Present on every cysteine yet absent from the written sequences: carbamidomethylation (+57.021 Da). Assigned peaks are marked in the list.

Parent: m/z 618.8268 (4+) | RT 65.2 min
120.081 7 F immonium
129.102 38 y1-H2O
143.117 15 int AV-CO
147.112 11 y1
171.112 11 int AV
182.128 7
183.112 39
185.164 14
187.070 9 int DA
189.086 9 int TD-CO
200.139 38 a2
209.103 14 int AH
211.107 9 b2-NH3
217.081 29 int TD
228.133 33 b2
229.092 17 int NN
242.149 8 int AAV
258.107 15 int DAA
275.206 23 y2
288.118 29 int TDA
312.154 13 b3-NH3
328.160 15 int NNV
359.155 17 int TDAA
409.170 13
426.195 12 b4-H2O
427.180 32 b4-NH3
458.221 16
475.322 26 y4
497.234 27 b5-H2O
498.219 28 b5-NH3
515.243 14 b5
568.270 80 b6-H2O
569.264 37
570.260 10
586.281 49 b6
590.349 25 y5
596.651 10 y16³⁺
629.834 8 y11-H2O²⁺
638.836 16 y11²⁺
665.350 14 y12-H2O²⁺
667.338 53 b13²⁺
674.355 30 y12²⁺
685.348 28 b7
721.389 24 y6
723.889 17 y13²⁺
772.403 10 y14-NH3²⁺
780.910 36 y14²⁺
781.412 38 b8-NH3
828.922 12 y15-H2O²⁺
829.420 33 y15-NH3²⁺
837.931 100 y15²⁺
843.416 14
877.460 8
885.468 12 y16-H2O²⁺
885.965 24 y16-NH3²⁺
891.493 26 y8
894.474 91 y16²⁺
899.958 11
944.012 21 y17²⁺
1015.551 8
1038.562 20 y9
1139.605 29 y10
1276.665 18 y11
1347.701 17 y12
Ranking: {"QVTDAAVLNNVAHTFGLMDTVKK": "99%"}
Mods: none
Theoretical neutral mass: 2471.2842 Da
Cleavages seen: 17 of 22
Organism: Homo sapiens
Order not fixed by the main ion series: Q1-V2, T3-A5, G16-L17, T20-V21

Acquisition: In terms of species, the sample is from Homo sapiens. Fragmentation | HCD.